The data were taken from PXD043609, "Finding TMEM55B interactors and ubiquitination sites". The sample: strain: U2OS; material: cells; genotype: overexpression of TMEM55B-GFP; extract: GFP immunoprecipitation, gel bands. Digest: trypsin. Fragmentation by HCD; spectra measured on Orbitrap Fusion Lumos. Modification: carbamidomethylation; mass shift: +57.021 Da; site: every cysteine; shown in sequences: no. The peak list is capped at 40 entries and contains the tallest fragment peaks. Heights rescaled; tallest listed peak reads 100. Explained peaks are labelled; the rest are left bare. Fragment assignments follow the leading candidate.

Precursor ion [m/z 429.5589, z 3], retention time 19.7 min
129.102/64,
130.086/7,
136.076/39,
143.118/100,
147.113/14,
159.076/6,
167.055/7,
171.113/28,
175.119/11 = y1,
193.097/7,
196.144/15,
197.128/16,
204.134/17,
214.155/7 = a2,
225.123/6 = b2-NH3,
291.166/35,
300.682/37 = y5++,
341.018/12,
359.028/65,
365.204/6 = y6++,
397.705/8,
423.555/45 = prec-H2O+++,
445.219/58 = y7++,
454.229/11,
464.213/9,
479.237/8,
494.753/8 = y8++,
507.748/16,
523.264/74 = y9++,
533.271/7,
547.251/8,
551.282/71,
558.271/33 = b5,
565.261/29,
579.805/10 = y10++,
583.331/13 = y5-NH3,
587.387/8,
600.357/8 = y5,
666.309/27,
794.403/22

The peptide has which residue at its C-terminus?
R, arginine.

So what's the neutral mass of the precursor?
Taking the proton mass 1.00728 off the m/z and then multiplying by 3 gives 1285.655 Da.

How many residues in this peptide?
Length: 11 residues.

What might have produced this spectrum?
QLGVCEPATRR (prob. 0.99)

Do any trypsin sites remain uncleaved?
1, located after R10.

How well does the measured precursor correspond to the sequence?
The m/z calculates to 429.5593, so the error is -1.0 ppm.

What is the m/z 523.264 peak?
m/z 523.264 represents y9++, namely the last 9 residues (GVCEPATRR), charge 2+.

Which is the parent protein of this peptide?
Teneurin-3 (TENM3, Q9P273), residues 85 to 95.